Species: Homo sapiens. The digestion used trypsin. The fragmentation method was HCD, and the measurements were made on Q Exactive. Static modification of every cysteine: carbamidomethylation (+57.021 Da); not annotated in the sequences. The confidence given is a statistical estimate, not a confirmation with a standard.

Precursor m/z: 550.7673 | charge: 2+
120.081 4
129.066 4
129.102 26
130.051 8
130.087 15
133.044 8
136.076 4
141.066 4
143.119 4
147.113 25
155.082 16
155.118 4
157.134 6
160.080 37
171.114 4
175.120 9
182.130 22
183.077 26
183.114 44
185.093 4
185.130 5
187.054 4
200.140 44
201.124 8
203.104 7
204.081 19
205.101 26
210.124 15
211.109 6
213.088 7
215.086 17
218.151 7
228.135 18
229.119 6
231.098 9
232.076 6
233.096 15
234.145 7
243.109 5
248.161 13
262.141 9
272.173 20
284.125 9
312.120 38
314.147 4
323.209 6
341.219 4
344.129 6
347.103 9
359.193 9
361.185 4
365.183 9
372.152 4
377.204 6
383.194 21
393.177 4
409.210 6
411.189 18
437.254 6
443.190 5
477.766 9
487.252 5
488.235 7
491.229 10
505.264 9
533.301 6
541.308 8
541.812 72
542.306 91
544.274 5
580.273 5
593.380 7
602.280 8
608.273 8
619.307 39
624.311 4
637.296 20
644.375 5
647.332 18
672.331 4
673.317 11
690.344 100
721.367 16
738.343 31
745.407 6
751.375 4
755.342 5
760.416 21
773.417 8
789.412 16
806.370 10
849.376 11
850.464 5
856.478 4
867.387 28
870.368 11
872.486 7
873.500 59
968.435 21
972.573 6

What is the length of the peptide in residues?
Residue count: 10.

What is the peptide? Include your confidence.
[Gln->pyro-Glu]-QAEVANQETK
Confidence: very high
Close rivals: none

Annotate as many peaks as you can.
{"690.34": "y(6)+", "619.31": "y(5)+", "312.12": "b(3)+", "129.10": "y(1)-H2O+", "183.08": "b(2)+", "147.11": "y(1)+", "383.19": "a(4)+", "411.19": "b(4)+", "789.41": "y(7)+", "155.08": "a(2)+", "130.09": "y(1)-NH3+", "248.16": "y(2)+", "673.32": "y(6)-NH3+", "284.13": "a(3)+", "505.26": "y(4)+", "359.19": "y(3)-H2O+", "602.28": "y(5)-NH3+", "488.24": "y(4)-NH3+", "377.20": "y(3)+", "443.19": "int(ANQE)", "487.25": "y(4)-H2O+", "314.15": "int(ANQ)", "372.15": "int(NQE)", "672.33": "y(6)-H2O+", "393.18": "b(4)-H2O+"}

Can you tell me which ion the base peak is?
Ion: y(6)+. m/z: 690.344. Corresponds to the last 6 residues (ANQETK), charge 1+.

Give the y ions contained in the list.
y1, y2, y3, y4, y5, y6 and y7.

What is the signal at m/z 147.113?
What appears at m/z 147.113 is y(1)+, namely the last residue (K), charge 1+.

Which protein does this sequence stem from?
Non-histone chromosomal protein HMG-14 (HMGN1, P05114), residues 62 to 71.